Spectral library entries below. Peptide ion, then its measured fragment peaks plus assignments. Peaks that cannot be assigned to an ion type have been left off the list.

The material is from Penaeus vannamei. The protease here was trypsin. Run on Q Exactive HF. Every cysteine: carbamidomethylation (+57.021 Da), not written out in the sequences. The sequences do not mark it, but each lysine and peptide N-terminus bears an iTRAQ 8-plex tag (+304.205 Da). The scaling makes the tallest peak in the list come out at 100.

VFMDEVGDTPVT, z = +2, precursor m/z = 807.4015
```text
<201.122, 5.1> = y2-H2O,
<219.134, 3.7> = y2,
<298.177, 3.6> = y3-H2O,
<316.185, 17.1> = y3,
<404.278, 100.0> = b1,
<551.350, 8.3> = b2,
<682.387, 6.2> = b3,
<797.413, 9.7> = b4,
<926.457, 16.6> = b5,
<1025.525, 6.0> = b6,
<1197.577, 8.6> = b8
```
Probability: 0.99

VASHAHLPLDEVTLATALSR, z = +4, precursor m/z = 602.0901
```text
<102.055, 25.3> = immonium E,
<110.071, 50.5> = immonium H,
<175.119, 80.1> = y1,
<187.143, 32.2> = internal TL-CO,
<215.140, 15.8> = internal TL,
<245.122, 15.8> = y2-NH3,
<262.150, 16.4> = y2,
<326.169, 26.1> = internal PLD,
<375.234, 22.2> = y3,
<404.278, 16.8> = b1,
<446.266, 30.9> = y4,
<449.253, 31.8> = b10^3+,
<454.253, 67.7> = b6^2+,
<492.268, 24.0> = b11^3+,
<510.795, 69.9> = b7^2+,
<547.318, 75.5> = y5,
<600.347, 21.5> = y6-H2O,
<618.355, 100.0> = y6,
<673.378, 57.9> = b10^2+,
<731.439, 35.1> = y7,
<737.900, 87.5> = b11^2+,
<770.441, 17.9> = b5,
<787.435, 19.5> = b12^2+,
<828.951, 40.4> = b13-H2O^2+,
<832.489, 41.0> = y8,
<907.505, 21.8> = b6,
<1020.580, 34.8> = b7
```
Probability: 0.99

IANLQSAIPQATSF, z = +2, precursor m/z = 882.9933
```text
<166.086, 9.0> = y1,
<253.117, 14.1> = y2,
<297.155, 63.7> = internal PQA,
<390.296, 12.2> = a1,
<398.204, 23.0> = internal PQAT,
<418.292, 100.0> = b1,
<485.237, 8.9> = internal PQATS,
<489.332, 16.9> = b2,
<603.372, 29.2> = b3,
<650.314, 39.3> = y6,
<716.457, 34.1> = b4,
<844.518, 24.1> = b5,
<913.536, 10.4> = b6-H2O,
<931.552, 17.6> = b6,
<974.587, 9.3> = a7,
<984.576, 30.1> = b7-H2O,
<1002.585, 60.0> = b7,
<1087.669, 8.4> = a8,
<1115.668, 48.3> = b8
```
Probability: 0.99